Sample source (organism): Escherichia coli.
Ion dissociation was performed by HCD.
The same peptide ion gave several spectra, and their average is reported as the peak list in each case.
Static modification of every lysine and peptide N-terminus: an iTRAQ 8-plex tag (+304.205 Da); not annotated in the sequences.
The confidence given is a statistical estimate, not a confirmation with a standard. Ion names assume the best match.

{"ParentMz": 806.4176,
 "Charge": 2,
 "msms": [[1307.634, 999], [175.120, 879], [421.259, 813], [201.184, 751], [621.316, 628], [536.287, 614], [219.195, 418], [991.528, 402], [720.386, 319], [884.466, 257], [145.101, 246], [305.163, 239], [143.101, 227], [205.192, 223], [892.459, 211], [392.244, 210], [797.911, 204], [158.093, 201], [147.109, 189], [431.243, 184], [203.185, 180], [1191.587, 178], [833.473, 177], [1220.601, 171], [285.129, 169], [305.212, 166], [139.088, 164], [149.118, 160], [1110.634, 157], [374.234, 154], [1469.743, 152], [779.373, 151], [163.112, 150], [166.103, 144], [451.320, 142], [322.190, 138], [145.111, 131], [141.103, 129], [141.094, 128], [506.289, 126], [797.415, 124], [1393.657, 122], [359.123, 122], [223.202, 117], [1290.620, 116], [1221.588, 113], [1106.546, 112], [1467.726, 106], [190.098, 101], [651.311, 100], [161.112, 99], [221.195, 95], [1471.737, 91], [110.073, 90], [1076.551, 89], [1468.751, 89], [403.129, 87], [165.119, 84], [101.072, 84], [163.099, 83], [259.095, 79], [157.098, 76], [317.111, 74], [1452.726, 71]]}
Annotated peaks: 175.120 (y1 +R); 322.190 (y2 +F); 421.259 (y3 +V); 536.287 (y4 +D); 651.311 (y5 +D); 779.373 (y6 +Q); 892.459 (y7 +I); 991.528 (y8 +V); 1106.546 (y9 +D); 1220.601 (y10 +N); 392.244 (b1 +S); 506.289 (b2 +N); 621.316 (b3 +D); 720.386 (b4 +V); 833.473 (b5 +I); 1076.551 (b7 +QD); 1191.587 (b8 +D); 158.093 (y1-NH3); 305.163 (y2-NH3); 797.415 (precursor-H2O++); 797.911 (precursor-NH3++); 359.123 (internal QDD); 101.072 (immonium Q); 305.212 (cleaved tag); 1221.588 (y10 13C)
Putative IDs:
* SNDVIQDDVFR | 0.99
Modifications: only the fixed ones | Cleavages seen: 10 of 10 | Source protein: D-lactate dehydrogenase (ldhA, P52643)